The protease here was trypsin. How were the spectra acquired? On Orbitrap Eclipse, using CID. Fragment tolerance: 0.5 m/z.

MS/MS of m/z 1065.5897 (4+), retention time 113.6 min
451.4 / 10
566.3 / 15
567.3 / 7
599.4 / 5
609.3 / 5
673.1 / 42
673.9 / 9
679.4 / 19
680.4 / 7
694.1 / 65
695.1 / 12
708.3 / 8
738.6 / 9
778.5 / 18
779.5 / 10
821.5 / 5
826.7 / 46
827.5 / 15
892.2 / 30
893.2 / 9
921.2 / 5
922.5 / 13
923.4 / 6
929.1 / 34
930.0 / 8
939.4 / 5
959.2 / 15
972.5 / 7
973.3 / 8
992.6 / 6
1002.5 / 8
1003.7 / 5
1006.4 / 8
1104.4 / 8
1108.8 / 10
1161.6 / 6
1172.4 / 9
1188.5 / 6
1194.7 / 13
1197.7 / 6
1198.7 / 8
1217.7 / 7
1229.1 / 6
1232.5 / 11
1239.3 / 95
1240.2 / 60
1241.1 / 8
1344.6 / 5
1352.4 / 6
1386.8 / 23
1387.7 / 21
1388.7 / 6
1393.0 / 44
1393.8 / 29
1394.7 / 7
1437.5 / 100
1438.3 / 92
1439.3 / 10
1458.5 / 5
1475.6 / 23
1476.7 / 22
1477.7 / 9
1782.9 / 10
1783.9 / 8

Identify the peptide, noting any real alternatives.
[+304.2071]-EFLLDFQFMPAC[+57.0215]IQK[+304.2071]PEGLPPISDVVLDK[+304.2071]
Estimated confidence: high

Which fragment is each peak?
451.4 [y1] | 566.3 [y2] | 567.3 [y2 M+1] | 599.4 [b7++] | 673.1 [b8++] | 679.4 [y3] | 680.4 [y3 M+1] | 694.1 [y10++] | 778.5 [y4] | 779.5 [y4 M+1] | 892.2 [y14++] | 922.5 [b5] | 923.4 [b5 M+1] | 929.1 [y20+++] | 972.5 [y21+++] | 992.6 [y6] | 1172.4 [y16++] | 1197.7 [b7] | 1239.3 [b15++] | 1344.6 [b8] | 1352.4 [b17++] | 1386.8 [y10] | 1387.7 [y10 M+1] | 1393.0 [y20++] | 1437.5 [b19++] | 1458.5 [y21++] | 1475.6 [b9] | 1476.7 [b9 M+1] | 1782.9 [y14] | 1783.9 [y14 M+1]

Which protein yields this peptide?
Eukaryotic translation initiation factor 4 gamma 3 (EIF4G3, O43432), residues 627 to 655.